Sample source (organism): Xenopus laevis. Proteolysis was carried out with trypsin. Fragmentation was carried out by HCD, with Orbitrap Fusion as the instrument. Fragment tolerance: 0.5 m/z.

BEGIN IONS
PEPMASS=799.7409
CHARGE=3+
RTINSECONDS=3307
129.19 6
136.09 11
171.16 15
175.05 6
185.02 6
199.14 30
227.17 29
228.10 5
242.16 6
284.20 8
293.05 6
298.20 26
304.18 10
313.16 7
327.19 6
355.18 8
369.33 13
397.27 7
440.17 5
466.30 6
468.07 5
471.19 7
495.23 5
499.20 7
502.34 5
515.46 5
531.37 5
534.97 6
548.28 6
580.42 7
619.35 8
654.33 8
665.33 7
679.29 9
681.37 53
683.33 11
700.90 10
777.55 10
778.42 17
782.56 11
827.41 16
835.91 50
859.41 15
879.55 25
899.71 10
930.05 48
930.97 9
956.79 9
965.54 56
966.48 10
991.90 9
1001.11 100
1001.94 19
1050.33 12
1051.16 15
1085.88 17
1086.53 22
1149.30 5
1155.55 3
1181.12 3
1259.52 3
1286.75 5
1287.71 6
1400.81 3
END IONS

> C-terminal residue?
Arginine [R].

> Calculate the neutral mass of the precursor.
Neutral mass = 3 × (m/z − 1.00728) = 2396.201 Da.

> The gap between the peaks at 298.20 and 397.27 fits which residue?
That is a gap of 99.07, so it matches valine (V) (residue mass 99.07).

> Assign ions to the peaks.
y1 +R 175.05
y2 +E 304.18
y4 +FE 580.42
y5 +V 679.29
y11^2+ 681.37
y14^2+ +PPD 835.91
y15^2+ +S 879.55
y16^2+ +T 930.05
y17^2+ +A 965.54
y18^2+ +A 1001.11
y19^2+ +V 1050.33
y19^3+ 700.90
y20^2+ +A 1085.88
b2 +LL 227.17
b3 +A 298.20
b4 +V 397.27
y13-H2O^2+ 778.42
y18-H2O^2+ 991.90
a2 199.14
a4 369.33
y17-H2O^2+ or y17-NH3^2+ 956.79

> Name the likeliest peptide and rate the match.
LLAVAATSPPDAPNRDEVFEER - 99%

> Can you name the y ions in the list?
y1, y2, y4, y5, y11, y14, y15, y16, y17, y18, y19 and y20.

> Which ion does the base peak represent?
The peak at m/z 1001.11 belongs to y18^2+, i.e. the last 18 residues (AATSPPDAPNRDEVFEER), charge 2+.

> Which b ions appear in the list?
b2, b3 and b4.